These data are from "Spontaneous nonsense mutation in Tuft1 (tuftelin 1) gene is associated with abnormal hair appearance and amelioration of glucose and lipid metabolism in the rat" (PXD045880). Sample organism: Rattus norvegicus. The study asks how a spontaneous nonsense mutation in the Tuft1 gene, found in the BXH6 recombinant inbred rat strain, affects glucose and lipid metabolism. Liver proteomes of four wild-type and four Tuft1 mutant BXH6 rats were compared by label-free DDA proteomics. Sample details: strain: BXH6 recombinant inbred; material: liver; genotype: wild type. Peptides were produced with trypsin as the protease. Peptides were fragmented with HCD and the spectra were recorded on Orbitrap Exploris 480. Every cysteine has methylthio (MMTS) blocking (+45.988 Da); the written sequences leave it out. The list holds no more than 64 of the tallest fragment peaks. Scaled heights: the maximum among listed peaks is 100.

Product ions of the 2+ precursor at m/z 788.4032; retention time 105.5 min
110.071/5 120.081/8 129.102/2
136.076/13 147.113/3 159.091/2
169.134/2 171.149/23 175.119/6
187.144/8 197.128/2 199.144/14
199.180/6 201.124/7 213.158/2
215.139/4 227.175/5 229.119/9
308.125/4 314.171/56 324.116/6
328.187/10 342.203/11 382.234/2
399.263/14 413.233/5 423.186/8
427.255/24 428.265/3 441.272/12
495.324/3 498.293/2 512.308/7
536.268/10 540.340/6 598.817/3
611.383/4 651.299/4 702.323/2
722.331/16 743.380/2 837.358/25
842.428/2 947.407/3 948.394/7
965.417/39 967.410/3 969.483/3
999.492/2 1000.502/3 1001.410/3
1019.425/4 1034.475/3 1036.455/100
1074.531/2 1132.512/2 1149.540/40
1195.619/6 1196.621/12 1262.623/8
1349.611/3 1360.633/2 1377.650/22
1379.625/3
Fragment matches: 171.149 [a2], 175.119 [y1], 199.144 [b2], 199.180 [internal-LL-CO], 201.124 [internal-DL-CO], 213.158 [internal-IV], 227.175 [internal-LL], 229.119 [internal-DL], 314.171 [b3], 324.116 [y2], 328.187 [internal-VDL], 342.203 [internal-DLL], 399.263 [a4], 423.186 [y3], 427.255 [b4], 441.272 [internal-VDLL], 536.268 [y4], 540.340 [b5], 651.299 [y5], 722.331 [y6], 837.358 [y7], 947.407 [y8-H2O], 948.394 [y8-NH3], 965.417 [y8], 1019.425 [y9-NH3], 1036.455 [y9], 1132.512 [y10-NH3], 1149.540 [y10], 1262.623 [y11], 1360.633 [y12-NH3], 1377.650 [y12]
Possible identities:
1. VVDLLAQDADIVCR - 99%
PTMs: only the fixed ones; Calculated monoisotopic mass: 1574.7796 Da; Error: +7.7 ppm; Explained intensity: 79%; Bond coverage: 12 of 13; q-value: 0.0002; Order not shown by the fragments: none